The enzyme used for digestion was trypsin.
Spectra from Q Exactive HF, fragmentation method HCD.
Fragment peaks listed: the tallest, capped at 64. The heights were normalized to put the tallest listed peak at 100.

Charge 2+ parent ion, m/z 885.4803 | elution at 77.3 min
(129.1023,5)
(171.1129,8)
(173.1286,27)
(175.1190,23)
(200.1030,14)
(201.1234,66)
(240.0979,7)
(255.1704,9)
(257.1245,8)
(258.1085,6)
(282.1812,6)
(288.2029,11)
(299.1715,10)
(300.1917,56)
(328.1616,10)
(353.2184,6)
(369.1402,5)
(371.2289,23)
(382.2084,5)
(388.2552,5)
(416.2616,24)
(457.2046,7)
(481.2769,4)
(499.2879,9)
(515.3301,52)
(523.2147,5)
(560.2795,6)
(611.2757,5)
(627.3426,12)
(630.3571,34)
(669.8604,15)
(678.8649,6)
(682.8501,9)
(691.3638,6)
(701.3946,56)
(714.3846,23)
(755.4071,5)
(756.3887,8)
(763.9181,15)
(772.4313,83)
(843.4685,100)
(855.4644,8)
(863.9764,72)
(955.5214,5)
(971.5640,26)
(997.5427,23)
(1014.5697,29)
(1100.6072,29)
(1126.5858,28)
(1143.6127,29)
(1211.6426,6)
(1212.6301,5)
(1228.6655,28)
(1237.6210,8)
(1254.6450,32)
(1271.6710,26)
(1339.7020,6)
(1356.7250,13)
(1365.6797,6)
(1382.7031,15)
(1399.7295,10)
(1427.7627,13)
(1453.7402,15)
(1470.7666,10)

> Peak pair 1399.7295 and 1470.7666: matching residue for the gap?
They sit 71.0371 apart, and that matches alanine (A) (residue mass 71.0371).

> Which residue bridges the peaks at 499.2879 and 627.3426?
The distance between the peaks is 128.0547, which fits the residue mass of glutamine (Q), 128.0586.

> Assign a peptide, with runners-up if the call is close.
1) SLVAQQEKAAADLQLQG, 90%

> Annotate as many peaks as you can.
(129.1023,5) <?>
(171.1129,8) <?>
(173.1286,27) <a2>
(175.1190,23) <?>
(200.1030,14) <?>
(201.1234,66) <b2>
(240.0979,7) <?>
(255.1704,9) <?>
(257.1245,8) <?>
(258.1085,6) <AAD internal>
(282.1812,6) <b3-H2O>
(288.2029,11) <?>
(299.1715,10) <y3-H2O>
(300.1917,56) <b3>
(328.1616,10) <AQQ internal>
(353.2184,6) <b4-H2O>
(369.1402,5) <?>
(371.2289,23) <b4>
(382.2084,5) <?>
(388.2552,5) <?>
(416.2616,24) <?>
(457.2046,7) <AQQE internal>
(481.2769,4) <b5-H2O>
(499.2879,9) <b5>
(515.3301,52) <?>
(523.2147,5) <?>
(560.2795,6) <?>
(611.2757,5) <?>
(627.3426,12) <b6>
(630.3571,34) <?>
(669.8604,15) <?>
(678.8649,6) <?>
(682.8501,9) <?>
(691.3638,6) <y13-H2O^2>
(701.3946,56) <?>
(714.3846,23) <?>
(755.4071,5) <?>
(756.3887,8) <b7>
(763.9181,15) <?>
(772.4313,83) <?>
(843.4685,100) <?>
(855.4644,8) <?>
(863.9764,72) <?>
(955.5214,5) <b9>
(971.5640,26) <?>
(997.5427,23) <y10-NH3>
(1014.5697,29) <y10>
(1100.6072,29) <?>
(1126.5858,28) <y11-NH3>
(1143.6127,29) <y11>
(1211.6426,6) <?>
(1212.6301,5) <b12>
(1228.6655,28) <?>
(1237.6210,8) <?>
(1254.6450,32) <y12-NH3>
(1271.6710,26) <y12>
(1339.7020,6) <?>
(1356.7250,13) <?>
(1365.6797,6) <?>
(1382.7031,15) <y13-NH3>
(1399.7295,10) <y13>
(1427.7627,13) <?>
(1453.7402,15) <b14>
(1470.7666,10) <y14>

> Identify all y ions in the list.
y10, y11, y12, y13 and y14.